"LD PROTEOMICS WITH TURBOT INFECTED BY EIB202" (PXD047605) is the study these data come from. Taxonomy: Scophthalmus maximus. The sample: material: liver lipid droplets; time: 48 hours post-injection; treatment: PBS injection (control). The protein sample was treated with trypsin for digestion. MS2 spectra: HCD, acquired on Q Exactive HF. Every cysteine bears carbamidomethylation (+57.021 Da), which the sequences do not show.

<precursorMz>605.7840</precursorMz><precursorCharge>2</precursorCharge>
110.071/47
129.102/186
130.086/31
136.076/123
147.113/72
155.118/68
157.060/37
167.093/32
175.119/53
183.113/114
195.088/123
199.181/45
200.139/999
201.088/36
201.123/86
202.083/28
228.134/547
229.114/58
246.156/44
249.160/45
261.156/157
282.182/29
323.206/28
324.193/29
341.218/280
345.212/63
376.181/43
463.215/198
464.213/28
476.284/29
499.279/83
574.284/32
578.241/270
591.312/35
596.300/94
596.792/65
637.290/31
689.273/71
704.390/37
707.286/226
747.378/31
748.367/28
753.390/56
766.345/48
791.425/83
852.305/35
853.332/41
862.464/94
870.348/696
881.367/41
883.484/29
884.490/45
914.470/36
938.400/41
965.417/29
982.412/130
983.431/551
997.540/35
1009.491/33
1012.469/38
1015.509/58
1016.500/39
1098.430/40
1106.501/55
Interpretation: NLIYEN[Deamidated]SDNK
Match confidence: 99%
Molecular formula: C51H79N13O21; Bond coverage: 8 of 9; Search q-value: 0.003; Neutral mass: 1209.553 Da
What each peak is: y(1)-H2O at 129.10; y(1)-NH3 at 130.09; immonium Y at 136.08; y(1) at 147.11; a(2) at 200.14; b(2) at 228.13; y(2) at 261.16; b(3)-H2O at 323.21; b(3)-NH3 at 324.19; b(3) at 341.22; y(3) at 376.18; y(4) at 463.22; y(5) at 578.24; y(6)-H2O at 689.27; y(6) at 707.29; y(7) at 870.35; y(8)-H2O at 965.42; y(8) at 983.43